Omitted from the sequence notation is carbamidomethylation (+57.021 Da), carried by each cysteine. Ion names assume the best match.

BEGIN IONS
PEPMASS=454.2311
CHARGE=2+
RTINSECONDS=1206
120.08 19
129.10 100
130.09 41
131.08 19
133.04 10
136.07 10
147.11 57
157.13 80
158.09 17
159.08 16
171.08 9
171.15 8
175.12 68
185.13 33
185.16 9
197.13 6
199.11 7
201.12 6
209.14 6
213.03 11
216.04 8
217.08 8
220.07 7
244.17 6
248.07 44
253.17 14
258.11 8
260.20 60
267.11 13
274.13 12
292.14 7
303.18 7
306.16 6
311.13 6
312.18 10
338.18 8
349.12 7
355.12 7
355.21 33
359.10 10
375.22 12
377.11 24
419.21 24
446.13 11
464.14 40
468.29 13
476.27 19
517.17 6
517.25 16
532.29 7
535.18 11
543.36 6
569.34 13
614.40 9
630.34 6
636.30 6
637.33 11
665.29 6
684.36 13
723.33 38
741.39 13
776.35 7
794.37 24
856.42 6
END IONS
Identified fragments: 147.11: y1; 260.20: y2; 375.22: y3; 476.27: y4; 636.30: y5; 723.33: y6; 794.37: y7; 185.13: b2; 129.10: y1-H2O; 130.09: y1-NH3; 776.35: y7-H2O; 157.13: a2; 244.17: a3; 349.12: internal SCT; 359.10: internal CTD-H2O; 377.11: internal CTD; 464.14: internal SCTD; 133.04: immonium C(cam)
Ranking:
1) LASCTDIK [0.99]
PTMs: only the fixed ones | Precursor error: -0.5 ppm | Bond coverage: 7 of 7 | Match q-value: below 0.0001 | Source protein: Adenylosuccinate lyase (purB, B4EVG0) | Position in protein: 47-54

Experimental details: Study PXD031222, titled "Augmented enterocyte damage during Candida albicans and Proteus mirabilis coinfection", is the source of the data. Organisms in this study: Candida albicans and Proteus mirabilis HI4320. Recorded for this sample: strain: HI4320; medium: KBM cell culture medium; treatment: none (unconditioned medium); time: 5 h. Proteolytic enzyme: trypsin. Instrument for these spectra: Q Exactive HF.